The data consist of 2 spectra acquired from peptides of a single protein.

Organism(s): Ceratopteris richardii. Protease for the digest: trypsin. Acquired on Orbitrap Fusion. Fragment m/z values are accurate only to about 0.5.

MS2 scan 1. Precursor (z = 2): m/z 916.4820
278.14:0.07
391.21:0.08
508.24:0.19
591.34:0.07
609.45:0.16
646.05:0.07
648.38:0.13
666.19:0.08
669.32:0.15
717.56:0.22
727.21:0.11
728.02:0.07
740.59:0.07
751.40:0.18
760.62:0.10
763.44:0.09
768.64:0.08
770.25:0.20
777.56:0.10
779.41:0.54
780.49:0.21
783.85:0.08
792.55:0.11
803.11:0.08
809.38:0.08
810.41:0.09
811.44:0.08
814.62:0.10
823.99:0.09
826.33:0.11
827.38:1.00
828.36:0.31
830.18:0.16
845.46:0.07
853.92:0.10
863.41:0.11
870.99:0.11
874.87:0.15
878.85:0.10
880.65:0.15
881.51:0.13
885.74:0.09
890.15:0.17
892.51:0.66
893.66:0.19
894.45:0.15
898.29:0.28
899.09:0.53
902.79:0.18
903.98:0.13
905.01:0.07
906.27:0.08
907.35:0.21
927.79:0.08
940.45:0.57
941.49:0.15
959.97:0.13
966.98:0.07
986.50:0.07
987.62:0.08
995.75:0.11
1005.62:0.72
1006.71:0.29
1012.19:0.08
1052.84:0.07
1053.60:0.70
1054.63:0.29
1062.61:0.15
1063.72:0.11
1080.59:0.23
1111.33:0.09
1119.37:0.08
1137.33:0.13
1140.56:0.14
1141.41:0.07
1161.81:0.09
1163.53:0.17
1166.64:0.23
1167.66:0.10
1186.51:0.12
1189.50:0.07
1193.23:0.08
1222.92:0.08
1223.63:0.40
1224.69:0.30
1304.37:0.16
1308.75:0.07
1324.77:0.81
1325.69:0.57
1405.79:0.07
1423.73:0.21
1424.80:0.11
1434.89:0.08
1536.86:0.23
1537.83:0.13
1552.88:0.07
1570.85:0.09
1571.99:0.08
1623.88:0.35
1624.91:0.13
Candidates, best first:
1) AHSLVTGIILGTYEDSR - 0.99
Assigned peaks: 278.14 (b3-H2O) | 391.21 (b4-H2O) | 508.24 (b5) | 591.34 (b6-H2O) | 609.45 (b6) | 648.38 (b7-H2O) | 669.32 (y5) | 770.25 (y6) | 779.41 (b8) | 780.49 (b8 isotope) | 809.38 (y7-H2O) | 827.38 (y7) | 828.36 (y7 isotope) | 892.51 (b9) | 893.66 (b9 isotope) | 907.35 (p-H2O 2+) | 940.45 (y8) | 941.49 (y8 isotope) | 987.62 (b10-H2O) | 1005.62 (b10) | 1006.71 (b10 isotope) | 1053.60 (y9) | 1054.63 (y9 isotope) | 1062.61 (b11) | 1063.72 (b11 isotope) | 1166.64 (y10) | 1167.66 (y10 isotope) | 1223.63 (y11) | 1224.69 (y11 isotope) | 1308.75 (b13-H2O) | 1324.77 (y12) | 1325.69 (y12 isotope) | 1405.79 (y13-H2O) | 1423.73 (y13) | 1424.80 (y13 isotope) | 1536.86 (y14) | 1537.83 (y14 isotope) | 1552.88 (b15-H2O) | 1570.85 (b15) | 1571.99 (b15 isotope) | 1623.88 (y15) | 1624.91 (y15 isotope)

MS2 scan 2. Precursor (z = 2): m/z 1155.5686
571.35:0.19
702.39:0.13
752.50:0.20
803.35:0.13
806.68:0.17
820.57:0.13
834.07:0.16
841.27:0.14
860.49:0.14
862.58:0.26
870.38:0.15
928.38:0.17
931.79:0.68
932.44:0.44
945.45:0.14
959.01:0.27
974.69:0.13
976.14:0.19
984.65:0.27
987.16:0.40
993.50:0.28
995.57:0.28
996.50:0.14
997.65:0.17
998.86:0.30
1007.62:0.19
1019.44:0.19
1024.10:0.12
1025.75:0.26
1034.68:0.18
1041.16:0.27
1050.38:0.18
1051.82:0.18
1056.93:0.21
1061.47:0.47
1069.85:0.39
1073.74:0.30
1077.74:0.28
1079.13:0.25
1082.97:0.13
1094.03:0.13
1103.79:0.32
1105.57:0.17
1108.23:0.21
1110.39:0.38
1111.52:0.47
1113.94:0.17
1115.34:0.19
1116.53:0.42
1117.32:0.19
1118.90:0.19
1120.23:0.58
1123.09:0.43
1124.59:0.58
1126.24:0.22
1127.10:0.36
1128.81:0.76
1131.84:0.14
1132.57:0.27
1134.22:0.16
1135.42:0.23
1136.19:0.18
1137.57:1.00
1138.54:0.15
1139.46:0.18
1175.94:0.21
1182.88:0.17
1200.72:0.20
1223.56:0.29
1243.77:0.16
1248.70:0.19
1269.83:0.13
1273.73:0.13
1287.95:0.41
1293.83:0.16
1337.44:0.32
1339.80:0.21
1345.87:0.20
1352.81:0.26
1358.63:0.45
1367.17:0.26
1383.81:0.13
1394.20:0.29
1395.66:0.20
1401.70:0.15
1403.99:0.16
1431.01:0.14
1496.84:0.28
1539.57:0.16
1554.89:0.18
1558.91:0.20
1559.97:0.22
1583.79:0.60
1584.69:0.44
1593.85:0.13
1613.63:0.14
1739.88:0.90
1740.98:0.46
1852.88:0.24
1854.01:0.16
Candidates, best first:
1) GDTLAIGVSSADLDKDEETVFK - 0.99
Assigned peaks: 571.35 (b6) | 752.50 (y6) | 870.38 (y16 2+) | 995.57 (y8) | 996.50 (y8 isotope) | 1069.85 (y20 2+) | 1110.39 (y9) | 1127.10 (y21 2+) | 1200.72 (b13) | 1223.56 (y10) | 1496.84 (y13) | 1558.91 (b16) | 1559.97 (b16 isotope) | 1583.79 (y14) | 1584.69 (y14 isotope) | 1739.88 (y16) | 1740.98 (y16 isotope) | 1852.88 (y17) | 1854.01 (y17 isotope)

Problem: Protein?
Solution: Cytosol aminopeptidase domain-containing protein (KP509_25G052500, A0A8T2RS95).

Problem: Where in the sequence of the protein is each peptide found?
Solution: GDTLAIGVSSADLDKDEETVFK (32-53), AHSLVTGIILGTYEDSR (151-167).

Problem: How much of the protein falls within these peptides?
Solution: Out of 522 residues, 39; that is 7%.